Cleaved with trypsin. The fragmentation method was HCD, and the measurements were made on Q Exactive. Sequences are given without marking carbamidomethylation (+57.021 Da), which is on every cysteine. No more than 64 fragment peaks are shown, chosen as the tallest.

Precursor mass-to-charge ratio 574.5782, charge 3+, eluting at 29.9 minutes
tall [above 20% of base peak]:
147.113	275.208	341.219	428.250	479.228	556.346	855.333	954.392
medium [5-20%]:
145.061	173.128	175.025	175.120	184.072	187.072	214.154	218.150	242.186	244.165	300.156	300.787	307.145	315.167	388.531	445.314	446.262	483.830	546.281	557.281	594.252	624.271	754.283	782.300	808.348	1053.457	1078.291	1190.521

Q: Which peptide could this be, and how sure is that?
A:
1. GSGSNEHVVTCDTACK (0.99)

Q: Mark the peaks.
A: 147.113 = y1, 307.145 = y2, 479.228 = y4, 594.252 = y5, 754.283 = y6, 855.333 = y7, 954.392 = y8, 1053.457 = y9, 1190.521 = y10, 145.061 = b2, 184.072 = b3-H2O

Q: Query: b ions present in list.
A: b2.

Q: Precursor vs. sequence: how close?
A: Theory gives m/z 574.5788; the error is then -1.0 ppm.

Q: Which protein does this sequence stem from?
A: Transmembrane protein 214 (Tmem214, A1L1L2), residues 452 to 467.

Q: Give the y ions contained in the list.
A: y1, y2, y4, y5, y6, y7, y8, y9 and y10.